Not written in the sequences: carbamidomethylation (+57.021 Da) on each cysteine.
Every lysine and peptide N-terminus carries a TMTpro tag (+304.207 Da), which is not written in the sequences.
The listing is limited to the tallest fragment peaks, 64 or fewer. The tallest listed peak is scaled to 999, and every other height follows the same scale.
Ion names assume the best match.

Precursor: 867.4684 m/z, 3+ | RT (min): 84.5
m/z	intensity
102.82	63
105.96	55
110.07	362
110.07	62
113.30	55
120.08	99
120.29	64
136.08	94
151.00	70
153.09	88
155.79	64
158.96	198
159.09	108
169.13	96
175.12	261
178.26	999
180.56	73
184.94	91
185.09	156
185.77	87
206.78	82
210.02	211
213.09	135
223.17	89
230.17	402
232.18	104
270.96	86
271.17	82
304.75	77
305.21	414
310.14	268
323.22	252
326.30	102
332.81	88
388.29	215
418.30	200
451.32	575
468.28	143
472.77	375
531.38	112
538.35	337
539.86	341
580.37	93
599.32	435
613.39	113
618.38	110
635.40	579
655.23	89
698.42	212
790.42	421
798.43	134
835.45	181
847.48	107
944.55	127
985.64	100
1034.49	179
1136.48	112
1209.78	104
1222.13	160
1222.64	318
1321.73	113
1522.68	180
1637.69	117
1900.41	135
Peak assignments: [(175.12, "y1 +R"), (790.42, "y6"), (1034.49, "y8 +ED"), (1522.68, "y12"), (418.30, "b1 +I"), (531.38, "b2 +L"), (539.86, "b4(2+) +KD"), (613.39, "b5(2+) +F"), (271.17, "y2-17"), (120.08, "immonium F"), (159.09, "immonium W"), (305.21, "intact tag")]
Possible sequences:
  ILKDFPEDEDTTNWLR - confident
Mods: only the fixed ones
Calculated monoisotopic mass: 2599.3779 Da
Explained intensity: 21%
Backbone bonds with an ion: 7 of 15
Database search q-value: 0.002
Protein match: Neutrophil cytosol factor 4 (Ncf4, P97369)
Species: Mus musculus
Neutral mass: 2599.383 Da

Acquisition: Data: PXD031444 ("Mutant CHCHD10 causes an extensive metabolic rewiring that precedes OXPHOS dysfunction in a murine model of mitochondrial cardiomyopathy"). Source species: Mus musculus. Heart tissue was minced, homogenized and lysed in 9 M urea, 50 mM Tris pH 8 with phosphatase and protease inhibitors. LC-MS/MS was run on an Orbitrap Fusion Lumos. Enzyme used for proteolysis: trypsin. MS instrument: Orbitrap Fusion Lumos | fragmentation: HCD.